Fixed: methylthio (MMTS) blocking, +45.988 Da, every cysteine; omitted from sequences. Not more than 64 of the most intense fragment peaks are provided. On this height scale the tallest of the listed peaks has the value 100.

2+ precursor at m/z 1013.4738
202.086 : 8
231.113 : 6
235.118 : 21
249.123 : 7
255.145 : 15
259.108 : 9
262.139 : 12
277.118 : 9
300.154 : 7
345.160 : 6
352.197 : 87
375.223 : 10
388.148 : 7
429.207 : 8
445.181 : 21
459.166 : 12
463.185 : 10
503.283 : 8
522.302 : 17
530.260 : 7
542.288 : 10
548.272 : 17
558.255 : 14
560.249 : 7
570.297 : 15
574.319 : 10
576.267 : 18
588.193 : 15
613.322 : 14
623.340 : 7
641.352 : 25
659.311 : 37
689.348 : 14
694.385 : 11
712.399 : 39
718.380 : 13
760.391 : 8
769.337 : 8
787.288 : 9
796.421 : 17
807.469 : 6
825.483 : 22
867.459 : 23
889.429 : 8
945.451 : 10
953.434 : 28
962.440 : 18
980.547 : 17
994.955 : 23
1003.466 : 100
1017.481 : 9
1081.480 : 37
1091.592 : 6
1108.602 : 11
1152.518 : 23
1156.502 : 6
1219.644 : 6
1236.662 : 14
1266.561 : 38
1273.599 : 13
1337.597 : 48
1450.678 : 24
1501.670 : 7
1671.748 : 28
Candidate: EFEGLLANAGSM(+15.99)TDAQIDK
Est. probability: 99%
Mods: oxidation on M12
Cleavages seen: 12 of 18
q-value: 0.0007
Peaks accounted for: 249.123 is a2; 259.108 is b2-18; 262.139 is y2; 277.118 is b2; 300.154 is internal EGL; 375.223 is y3; 388.148 is b3-18; 463.185 is b4; 503.283 is y4; 548.272 is a5; 558.255 is b5-18; 574.319 is y5; 576.267 is b5; 689.348 is b6; 760.391 is b7; 1017.481 is y10-64; 1081.480 is y10; 1152.518 is y11; 1266.561 is y12; 1273.599 is y13-64; 1337.597 is b13; 1450.678 is y14

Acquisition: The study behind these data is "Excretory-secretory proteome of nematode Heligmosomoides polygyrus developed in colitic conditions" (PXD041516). The origin of the sample is Heligmosomoides polygyrus bakeri. Sample details: material: excretory-secretory products; time: L4 stage (6 days post infection). The peptides result from digestion with trypsin. The instrument was LTQ Orbitrap Elite.